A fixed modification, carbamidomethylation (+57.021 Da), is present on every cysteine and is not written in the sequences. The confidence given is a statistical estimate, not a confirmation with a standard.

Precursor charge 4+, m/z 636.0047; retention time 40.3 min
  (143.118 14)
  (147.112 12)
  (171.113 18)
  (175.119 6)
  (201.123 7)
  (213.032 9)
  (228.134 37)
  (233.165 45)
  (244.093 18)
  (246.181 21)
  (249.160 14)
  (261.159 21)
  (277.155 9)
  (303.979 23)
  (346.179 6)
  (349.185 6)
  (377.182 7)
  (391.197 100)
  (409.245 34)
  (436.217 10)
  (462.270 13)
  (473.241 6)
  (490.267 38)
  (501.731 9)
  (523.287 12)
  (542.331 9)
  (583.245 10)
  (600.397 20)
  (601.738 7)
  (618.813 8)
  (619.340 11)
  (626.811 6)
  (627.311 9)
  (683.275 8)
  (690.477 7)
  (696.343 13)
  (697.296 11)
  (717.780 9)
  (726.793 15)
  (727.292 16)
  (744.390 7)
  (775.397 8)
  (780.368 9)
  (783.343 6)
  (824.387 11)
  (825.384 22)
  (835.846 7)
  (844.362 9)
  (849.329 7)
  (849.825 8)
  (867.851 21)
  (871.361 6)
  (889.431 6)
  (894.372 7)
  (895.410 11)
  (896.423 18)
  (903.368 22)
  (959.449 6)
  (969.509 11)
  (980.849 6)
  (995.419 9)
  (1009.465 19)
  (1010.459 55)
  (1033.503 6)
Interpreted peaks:
* 175.119 = y1
* 349.185 = y3
* 436.217 = y4
* 583.245 = y5
* 697.296 = y6
* 844.362 = y7
* 727.292 = y13²⁺
* 601.738 = b13²⁺
* 683.275 = b14²⁺
* 726.793 = b15²⁺
* 849.329 = b17²⁺
* 780.368 = y7-CH4SO
* 717.780 = b15-H2O²⁺
* 849.825 = b17²⁺+i
First choice: GPPSHGGHMDDGGYSMNFNM(ox)SSSR
Confidence: probable
Other contenders: none
Modified residues: oxidation on M20; Chemical formula: C102H149N33O38S3; Monoisotopic mass: 2539.9903 Da; Error: -0.3 ppm; Bond coverage: 10 of 23; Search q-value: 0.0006; Neutral mass: 2539.990 Da

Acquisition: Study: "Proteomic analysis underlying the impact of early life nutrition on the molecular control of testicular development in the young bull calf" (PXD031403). This sample is of Bos taurus origin. Sample conditions: material: testes parenchyma. Enzymatic digestion was performed using trypsin. Which instrument and fragmentation? Q Exactive and HCD.